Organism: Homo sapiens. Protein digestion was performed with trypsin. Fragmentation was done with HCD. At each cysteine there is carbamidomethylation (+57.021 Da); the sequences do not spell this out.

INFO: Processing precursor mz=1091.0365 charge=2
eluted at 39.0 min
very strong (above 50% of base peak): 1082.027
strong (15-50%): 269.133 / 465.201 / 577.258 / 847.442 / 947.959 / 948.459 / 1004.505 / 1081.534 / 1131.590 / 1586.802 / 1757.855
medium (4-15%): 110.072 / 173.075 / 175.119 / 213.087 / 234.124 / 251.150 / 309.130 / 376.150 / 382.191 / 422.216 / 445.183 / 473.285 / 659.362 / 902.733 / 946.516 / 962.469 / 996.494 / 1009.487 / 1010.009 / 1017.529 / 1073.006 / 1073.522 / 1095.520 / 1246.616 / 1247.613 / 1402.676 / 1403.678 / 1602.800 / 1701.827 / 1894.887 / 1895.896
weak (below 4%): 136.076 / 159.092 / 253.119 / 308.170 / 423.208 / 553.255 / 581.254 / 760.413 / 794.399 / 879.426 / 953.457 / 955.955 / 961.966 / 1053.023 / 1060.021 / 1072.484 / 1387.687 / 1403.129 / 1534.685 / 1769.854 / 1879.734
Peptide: (+42.01)-MIHGNPSGVDNAVSTWGGALR
Conf.: 90%
Alternative assignments: -
Modified residues: acetylation on the N-terminus
Monoisotopic mass: 2180.0433 Da
Precursor mass error: +6.9 ppm
Bonds covered: 12 of 20
Protein match: Mevalonate kinase (MVK, Q03426)
Residues whose order the peaks leave open: G4-N5, P6-V9, N11-A12, G17-L20
Explained peaks:
y1: 175.12
y5: 473.29
y6: 659.36
y7: 760.41
y8: 847.44
y9: 946.52
y11: 1131.59
y12: 1246.62
y16: 1586.80
y18: 1757.86
y18^2+: 879.43
y19^2+: 947.96
y20^2+: 1004.51
b2-H2O: 269.13
b5-H2O: 577.26
precursor-H2O^2+: 1082.03
int(IH): 251.15
int(IHG): 308.17
int(HGN): 309.13
int(IHGN): 422.22
imm(H): 110.07
imm(W): 159.09
y19^2+ iso1: 948.46
y12 iso1: 1247.61